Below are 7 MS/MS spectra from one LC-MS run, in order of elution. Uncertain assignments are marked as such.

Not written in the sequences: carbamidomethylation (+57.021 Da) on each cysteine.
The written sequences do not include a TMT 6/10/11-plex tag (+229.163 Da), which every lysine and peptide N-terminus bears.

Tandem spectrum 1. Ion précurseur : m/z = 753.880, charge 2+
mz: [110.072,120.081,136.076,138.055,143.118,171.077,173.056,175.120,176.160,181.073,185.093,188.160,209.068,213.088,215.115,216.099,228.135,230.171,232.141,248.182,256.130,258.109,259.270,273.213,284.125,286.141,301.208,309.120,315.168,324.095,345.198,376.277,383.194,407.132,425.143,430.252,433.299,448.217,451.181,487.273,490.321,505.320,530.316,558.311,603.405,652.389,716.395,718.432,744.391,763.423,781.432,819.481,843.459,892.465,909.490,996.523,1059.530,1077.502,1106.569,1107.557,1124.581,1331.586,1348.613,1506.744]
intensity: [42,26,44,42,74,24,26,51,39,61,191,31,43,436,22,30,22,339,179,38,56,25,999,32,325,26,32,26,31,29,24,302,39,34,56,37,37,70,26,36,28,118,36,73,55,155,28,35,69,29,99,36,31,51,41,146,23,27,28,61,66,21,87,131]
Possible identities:
- AEGAWVTDTDGR [0.90]
Elemental formula: C61[13C]4H100N17[15N]O23; Share of listed intensity explained: 22%; Order taken from the database: T7-D8, T9-D10
Fragment assignments:
y(1)	175.120
y(2)-NH3	215.115
intact tag	230.171
y(2)	232.141
a(1)	273.213
b(1)	301.208
b(2)	430.252
y(4)	448.217
b(3)	487.273
a(4)	530.316
b(4)	558.311
a(5)	716.395
b(5)	744.391
b(6)	843.459
b(8)	1059.530
y(10)	1077.502
prec	1506.744

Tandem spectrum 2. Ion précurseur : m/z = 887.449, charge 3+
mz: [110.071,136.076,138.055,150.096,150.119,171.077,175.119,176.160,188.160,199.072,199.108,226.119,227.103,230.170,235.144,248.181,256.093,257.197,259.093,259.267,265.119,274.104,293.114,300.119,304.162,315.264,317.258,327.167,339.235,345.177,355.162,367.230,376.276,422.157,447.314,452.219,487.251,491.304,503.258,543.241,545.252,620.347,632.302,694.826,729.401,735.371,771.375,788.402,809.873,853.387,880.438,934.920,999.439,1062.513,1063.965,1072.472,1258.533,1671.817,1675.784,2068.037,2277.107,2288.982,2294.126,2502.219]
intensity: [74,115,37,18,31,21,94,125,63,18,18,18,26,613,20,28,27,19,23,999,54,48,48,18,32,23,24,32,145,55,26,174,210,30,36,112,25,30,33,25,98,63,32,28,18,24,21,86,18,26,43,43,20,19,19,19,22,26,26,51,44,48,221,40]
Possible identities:
- HPETGEVLVNENELIDEDK with a sodium ion in place of a proton (+21.982 Da) (unlocalised) [0.40]
Fragment assignments:
imm(H)	110.071
intact tag	230.170
a(1)	339.235
b(1)	367.230
y(1)	376.276
y(2)	491.304
y(3)	620.347
y(4)	735.371
b(6)	880.438
y(16)	2068.037
y(18)-NH3	2277.107
y(18)	2294.126

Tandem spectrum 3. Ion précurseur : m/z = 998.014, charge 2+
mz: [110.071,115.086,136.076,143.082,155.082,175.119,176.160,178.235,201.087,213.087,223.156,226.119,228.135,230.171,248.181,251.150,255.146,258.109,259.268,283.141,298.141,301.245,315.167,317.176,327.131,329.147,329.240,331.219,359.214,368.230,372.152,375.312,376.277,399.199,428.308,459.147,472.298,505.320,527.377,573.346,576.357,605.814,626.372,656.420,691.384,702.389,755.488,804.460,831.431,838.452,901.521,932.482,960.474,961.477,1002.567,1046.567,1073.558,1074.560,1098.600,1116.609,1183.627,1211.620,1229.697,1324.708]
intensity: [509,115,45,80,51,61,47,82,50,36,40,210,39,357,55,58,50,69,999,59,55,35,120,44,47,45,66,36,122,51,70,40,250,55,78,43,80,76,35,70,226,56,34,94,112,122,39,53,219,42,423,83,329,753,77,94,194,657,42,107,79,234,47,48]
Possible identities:
- ELTEEELHLLNEPQA with an M+1 precursor [0.85]
- ELTEEELHLLN(+0.98)EPQA [0.15]
Either deamidation, or the instrument picked a heavier isotope.
Elemental formula: C84[13C]4H141N20[15N]O31; Share of listed intensity explained: 44%; Order taken from the database: L9-E12, P13-A15
Fragment assignments, assuming the first:
imm(H)	110.071
y(2)-NH3	201.087
intact tag	230.171
y(3)-NH3	298.141
y(3)	315.167
a(1)	331.219
b(1)	359.214
b(2)	472.298
b(3)	573.346
b(8)^2	605.814
b(4)	702.389
b(5)	831.431
a(6)	932.482
b(6)	960.474
b(6) M+1	961.477
b(7)	1073.558
b(7) M+1	1074.560

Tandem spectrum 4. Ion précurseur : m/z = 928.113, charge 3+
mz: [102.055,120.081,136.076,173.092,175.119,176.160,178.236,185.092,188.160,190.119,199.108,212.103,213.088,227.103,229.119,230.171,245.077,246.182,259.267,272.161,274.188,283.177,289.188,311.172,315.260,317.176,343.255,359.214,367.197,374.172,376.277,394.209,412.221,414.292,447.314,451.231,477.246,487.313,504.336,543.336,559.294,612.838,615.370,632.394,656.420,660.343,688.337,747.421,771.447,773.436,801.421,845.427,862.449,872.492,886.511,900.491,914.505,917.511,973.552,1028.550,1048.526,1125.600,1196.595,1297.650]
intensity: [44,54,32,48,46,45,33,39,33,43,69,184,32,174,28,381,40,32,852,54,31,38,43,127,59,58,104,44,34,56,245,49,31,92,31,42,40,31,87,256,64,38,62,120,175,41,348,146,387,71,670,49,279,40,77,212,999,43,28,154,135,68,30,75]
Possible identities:
- IAELDEQM(+15.99)ADPEFWN(+0.98)DQQK [0.90]
Elemental formula: C116[13C]8H186N26[15N]2O42S; Share of listed intensity explained: 40%; Order taken from the database: M8-F13
Fragment assignments:
imm(E)	102.055
imm(F)	120.081
intact tag	230.171
a(1)	315.260
b(1)	343.255
int(PEF)	374.172
y(1)	376.277
b(2)	414.292
y(2)-NH3	487.313
y(2)	504.336
b(3)	543.336
y(3)-NH3	615.370
y(3)	632.394
b(4)	656.420
y(4)	747.421
b(5)	771.447
y(5)-NH3	845.427
y(5)	862.449
a(6)	872.492
b(6)	900.491
b(7)	1028.550
y(6)	1048.526
b(10)-CH4SO	1297.650

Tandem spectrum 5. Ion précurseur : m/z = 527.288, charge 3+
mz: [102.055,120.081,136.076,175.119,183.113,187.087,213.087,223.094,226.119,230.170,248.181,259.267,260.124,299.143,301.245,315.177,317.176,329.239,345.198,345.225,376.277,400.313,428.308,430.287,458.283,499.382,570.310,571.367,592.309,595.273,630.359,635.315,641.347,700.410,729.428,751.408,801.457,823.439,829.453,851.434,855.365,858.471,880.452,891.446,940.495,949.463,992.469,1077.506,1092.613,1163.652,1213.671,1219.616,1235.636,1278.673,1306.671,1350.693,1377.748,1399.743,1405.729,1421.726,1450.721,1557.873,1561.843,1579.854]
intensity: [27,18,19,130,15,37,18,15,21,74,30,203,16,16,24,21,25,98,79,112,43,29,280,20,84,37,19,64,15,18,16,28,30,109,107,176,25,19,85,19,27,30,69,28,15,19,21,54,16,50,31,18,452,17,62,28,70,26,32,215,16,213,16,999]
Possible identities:
- DLIEEVGLDAVR + a sodium ion in place of a proton (+21.982 Da) (site open) [0.90]
Fragment assignments:
imm(E)	102.055
y(1)	175.119
intact tag	230.170
b(1)	345.198
y(3)	345.225
a(2)	430.287
b(2)	458.283
b(3)	571.367
y(6)	630.359
b(4)	700.410
y(7)	729.428
a(5)	823.439
b(5)	851.434
y(8)	880.452
y(9)-NH3	992.469
b(9)	1235.636
a(10)	1278.673
b(10)	1306.671
a(11)	1377.748
b(11)	1405.729
prec	1579.854

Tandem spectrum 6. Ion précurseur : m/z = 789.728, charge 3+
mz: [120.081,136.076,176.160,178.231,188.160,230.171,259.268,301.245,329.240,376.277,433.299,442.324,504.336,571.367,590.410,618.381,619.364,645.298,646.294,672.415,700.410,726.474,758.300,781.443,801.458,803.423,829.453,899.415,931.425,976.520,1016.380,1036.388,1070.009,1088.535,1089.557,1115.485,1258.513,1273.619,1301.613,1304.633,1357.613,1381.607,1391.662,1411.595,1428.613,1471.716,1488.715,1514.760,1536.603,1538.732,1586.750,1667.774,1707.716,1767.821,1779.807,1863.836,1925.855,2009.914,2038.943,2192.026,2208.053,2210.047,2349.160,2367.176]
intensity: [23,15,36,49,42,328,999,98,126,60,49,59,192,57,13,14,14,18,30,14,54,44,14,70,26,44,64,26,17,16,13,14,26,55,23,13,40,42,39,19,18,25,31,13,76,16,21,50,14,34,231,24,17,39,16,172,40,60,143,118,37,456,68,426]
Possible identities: no reliable match

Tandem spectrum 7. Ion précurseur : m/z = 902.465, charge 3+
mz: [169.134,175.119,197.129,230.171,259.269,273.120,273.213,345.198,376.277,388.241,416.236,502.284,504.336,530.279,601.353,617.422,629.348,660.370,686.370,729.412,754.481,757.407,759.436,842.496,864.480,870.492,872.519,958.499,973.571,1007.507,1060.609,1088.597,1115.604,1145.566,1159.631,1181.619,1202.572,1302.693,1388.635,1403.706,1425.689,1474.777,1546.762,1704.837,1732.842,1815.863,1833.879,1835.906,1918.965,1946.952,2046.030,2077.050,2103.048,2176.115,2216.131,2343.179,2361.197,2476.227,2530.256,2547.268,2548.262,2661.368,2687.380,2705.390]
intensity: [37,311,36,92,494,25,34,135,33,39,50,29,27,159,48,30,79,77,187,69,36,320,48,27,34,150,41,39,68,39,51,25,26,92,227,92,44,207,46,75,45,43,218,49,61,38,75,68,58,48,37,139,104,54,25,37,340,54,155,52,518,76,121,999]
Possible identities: none found

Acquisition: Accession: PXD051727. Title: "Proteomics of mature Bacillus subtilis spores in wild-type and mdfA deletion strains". The sample was obtained from Bacillus subtilis PY79. The study asks how metabolic differentiation during sporulation, which depends on the mdfA (yjbA) gene, affects the proteome of mature Bacillus subtilis spores. Wild-type and mdfA deletion spores were labelled with two TMT10plex tags (129C and 130N), combined, and split into eight high-pH reversed-phase fractions. Proteolysis: trypsin. Data were collected on Orbitrap Fusion.